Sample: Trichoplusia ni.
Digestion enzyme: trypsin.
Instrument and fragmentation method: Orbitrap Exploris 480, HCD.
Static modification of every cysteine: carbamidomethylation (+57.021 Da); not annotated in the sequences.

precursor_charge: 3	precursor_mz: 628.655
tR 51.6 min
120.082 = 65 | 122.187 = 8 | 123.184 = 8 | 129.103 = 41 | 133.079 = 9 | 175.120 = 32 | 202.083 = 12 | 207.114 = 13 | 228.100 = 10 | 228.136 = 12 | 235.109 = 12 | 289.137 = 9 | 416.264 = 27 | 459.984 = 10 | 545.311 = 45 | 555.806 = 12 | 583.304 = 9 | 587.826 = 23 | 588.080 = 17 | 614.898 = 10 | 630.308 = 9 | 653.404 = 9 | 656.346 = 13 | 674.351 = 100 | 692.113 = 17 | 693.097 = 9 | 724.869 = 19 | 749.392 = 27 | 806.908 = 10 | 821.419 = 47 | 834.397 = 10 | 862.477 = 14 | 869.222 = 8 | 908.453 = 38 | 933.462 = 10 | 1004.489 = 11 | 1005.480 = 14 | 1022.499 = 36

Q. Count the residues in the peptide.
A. Length: 16 residues.

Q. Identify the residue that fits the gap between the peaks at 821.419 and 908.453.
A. The residue mass of serine (S) is 87.032, which matches the gap of 87.034.

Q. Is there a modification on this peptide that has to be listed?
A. None to report.

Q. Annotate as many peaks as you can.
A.
m/z 674.35: y5
m/z 120.08: imm(F)
m/z 821.42: y6
m/z 545.31: y4
m/z 908.45: y7
m/z 1022.50: y8
m/z 175.12: y1
m/z 416.26: y3
m/z 749.39: b7
m/z 1005.48: y8-NH3
m/z 862.48: b8
m/z 207.11: int. FS-CO
m/z 656.35: y5-H2O
m/z 235.11: int. FS
m/z 202.08: int. NS
m/z 228.14: int. LN
m/z 1004.49: y8-H2O

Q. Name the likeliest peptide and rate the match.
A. IKDFSSALNSFEELQR 0.98